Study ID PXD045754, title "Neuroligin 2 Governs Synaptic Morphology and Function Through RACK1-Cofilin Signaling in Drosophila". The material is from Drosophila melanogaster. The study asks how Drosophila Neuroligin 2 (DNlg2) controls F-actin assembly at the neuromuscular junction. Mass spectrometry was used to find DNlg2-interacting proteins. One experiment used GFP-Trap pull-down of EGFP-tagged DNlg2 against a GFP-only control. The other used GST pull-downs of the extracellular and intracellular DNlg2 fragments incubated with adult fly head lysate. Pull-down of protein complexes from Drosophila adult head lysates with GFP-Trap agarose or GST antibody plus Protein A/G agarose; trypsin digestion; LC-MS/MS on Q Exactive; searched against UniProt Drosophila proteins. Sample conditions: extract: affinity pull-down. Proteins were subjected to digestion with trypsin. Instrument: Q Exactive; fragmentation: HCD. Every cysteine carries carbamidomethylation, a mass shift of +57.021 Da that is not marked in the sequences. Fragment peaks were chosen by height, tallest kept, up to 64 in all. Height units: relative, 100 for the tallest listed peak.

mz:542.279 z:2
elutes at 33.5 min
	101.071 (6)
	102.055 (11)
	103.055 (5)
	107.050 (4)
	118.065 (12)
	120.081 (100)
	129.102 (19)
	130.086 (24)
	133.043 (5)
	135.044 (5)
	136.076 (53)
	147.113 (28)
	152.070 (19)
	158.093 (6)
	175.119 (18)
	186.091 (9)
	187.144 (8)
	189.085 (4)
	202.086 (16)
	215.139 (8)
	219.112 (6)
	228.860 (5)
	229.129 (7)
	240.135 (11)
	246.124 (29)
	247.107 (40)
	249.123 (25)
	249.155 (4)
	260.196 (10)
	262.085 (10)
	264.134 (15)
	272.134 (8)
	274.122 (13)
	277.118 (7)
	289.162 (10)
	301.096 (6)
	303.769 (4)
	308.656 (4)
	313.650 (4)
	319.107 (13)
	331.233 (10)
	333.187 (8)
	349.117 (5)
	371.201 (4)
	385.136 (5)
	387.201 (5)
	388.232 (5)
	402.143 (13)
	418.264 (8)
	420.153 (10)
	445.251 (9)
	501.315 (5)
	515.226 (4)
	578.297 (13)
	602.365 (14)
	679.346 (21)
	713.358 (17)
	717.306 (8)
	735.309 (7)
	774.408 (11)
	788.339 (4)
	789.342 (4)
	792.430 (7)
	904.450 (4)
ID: QYLTCSAIK
P(correct): 0.99
Mods: only the fixed ones
Chemical formula: C47H78N12O15S
Calculated mass: 1082.5430 Da
Intensity explained: 36%
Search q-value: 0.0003
From protein: Odorant-binding protein 99c (Obp99c, A9QK28)
Residues whose order the peaks leave open: Q1-Y2
Ions assigned:
- y1, 147.113
- y2, 260.196
- y3, 331.233
- y4, 418.264
- y5, 578.297
- y6, 679.346
- y7, 792.430
- y1-H2O, 129.102
- y1-NH3, 130.086
- y7-H2O, 774.408
- b2-H2O, 274.122
- b3-H2O, 387.201
- b6-H2O, 735.309
- a1, 101.071
- a2, 264.134
- internal-CSA-H2O, 301.096
- internal-CSA, 319.107
- internal-TCS, 349.117
- internal-TCSA, 420.153
- C(cam) immonium, 133.043
- Y immonium, 136.076